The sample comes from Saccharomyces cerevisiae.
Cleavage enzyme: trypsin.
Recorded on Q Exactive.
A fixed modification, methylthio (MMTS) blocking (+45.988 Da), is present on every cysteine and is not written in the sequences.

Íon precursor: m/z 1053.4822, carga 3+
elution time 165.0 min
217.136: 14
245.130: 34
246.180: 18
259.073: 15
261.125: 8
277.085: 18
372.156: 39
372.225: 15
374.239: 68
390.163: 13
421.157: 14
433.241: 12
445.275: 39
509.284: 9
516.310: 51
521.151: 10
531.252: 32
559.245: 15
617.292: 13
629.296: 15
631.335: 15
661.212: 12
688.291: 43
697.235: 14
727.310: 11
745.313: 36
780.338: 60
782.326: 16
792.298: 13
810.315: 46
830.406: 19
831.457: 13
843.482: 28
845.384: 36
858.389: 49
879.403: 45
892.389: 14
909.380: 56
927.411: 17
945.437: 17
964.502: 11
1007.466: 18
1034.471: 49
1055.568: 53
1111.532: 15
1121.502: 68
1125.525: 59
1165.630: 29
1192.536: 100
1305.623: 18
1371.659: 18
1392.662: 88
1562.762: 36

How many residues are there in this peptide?
31 amino acid residues.

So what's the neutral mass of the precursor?
Subtract 1.00728 from the m/z and multiply the result by 3: 3157.425 Da.

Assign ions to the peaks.
y2 (246.18), b2-H2O (259.07), internal-M[Oxidation]L (261.13), b2 (277.09), b3-H2O (372.16), y4 (374.24), b3 (390.16), internal-LCSA (421.16), y5 (445.28), y6 (516.31), b4-H2O (521.15), internal-PSGPGY (559.25), internal-PGYEGI (617.29), y7 (631.34), b6 (697.24), y8 (780.34), a7 (782.33), b7-H2O (792.30), b7 (810.32), b8-CH4SO (845.38), y9 (879.40), b8 (909.38), y10 (1007.47), y11 (1121.50), y23++ (1125.53), y12 (1192.54), y13 (1305.62), y14 (1392.66), y16 (1562.76)

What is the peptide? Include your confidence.
EM[Oxidation]LCSALVPSGPGYEGISIANQVCDAAGAVK
Confidence: firm, 99%
Next best: -

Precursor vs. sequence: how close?
That is an error of -0.5 ppm, since the calculated m/z is 1053.4827.

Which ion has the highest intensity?
The ion observed at m/z 1192.536 is y12. It represents the last 12 residues (ANQVCDAAGAVK), charge 1+.

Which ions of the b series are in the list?
b2, b3, b6, b7 and b8.

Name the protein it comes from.
ATP-dependent permease PDR12 (PDR12, Q02785), residues 709 to 739.